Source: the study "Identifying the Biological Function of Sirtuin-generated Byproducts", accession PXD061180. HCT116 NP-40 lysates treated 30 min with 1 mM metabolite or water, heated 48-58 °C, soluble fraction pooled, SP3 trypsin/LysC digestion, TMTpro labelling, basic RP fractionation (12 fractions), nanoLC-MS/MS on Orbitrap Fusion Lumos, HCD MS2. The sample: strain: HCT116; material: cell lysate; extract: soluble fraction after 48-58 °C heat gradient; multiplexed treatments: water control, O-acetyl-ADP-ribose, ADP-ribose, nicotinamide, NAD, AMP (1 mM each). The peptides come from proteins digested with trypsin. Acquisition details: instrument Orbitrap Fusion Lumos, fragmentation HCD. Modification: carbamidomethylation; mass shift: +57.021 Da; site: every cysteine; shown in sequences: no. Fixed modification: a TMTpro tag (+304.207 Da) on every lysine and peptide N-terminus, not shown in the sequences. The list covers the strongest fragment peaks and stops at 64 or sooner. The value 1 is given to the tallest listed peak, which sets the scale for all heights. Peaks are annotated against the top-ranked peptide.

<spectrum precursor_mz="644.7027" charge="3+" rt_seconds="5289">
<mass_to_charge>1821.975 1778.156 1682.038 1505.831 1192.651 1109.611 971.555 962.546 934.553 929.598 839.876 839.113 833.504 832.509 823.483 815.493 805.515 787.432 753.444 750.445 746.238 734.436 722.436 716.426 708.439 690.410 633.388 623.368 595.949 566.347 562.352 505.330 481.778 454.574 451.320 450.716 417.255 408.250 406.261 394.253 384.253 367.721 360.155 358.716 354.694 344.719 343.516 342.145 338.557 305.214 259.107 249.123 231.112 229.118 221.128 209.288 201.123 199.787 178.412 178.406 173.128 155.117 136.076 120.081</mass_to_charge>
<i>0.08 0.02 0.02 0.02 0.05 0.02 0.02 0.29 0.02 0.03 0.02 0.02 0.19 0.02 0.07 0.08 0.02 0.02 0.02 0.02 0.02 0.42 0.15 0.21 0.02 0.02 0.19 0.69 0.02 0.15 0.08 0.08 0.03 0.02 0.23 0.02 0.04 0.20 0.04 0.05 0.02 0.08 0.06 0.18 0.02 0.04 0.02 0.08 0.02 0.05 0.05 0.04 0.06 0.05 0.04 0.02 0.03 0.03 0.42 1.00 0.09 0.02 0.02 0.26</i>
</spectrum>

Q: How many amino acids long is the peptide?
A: 13 residues in total.

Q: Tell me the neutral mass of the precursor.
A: Subtract 1.00728 from the m/z and multiply the result by 3: 1931.086 Da.

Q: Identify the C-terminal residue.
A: Lysine, symbol K.

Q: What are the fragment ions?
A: Imm-F = 120.081, TV-CO internal = 173.128, TV internal = 201.123, FT-CO internal = 221.128, VE internal = 229.118, FT-H2O internal = 231.112, FT internal = 249.123, whole tag = 305.214, b1 = 406.261, y1 = 451.320, b2 = 505.330, b3 = 562.352, y2 = 566.347, y3 = 623.368, b4 = 633.388, b5-H2O = 716.426, y4 = 722.436, b5 = 734.436, a6 = 805.515, b6-H2O = 815.493, y5 = 823.483, b6 = 833.504, a7 = 934.553, b7 = 962.546, b8 = 1109.611, b9-H2O = 1192.651

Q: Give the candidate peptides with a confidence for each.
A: TVGATVEFTVGDK, probability 99%

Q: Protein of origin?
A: Protein unc-119 homolog B (UNC119B, A6NIH7), residues 153 to 165.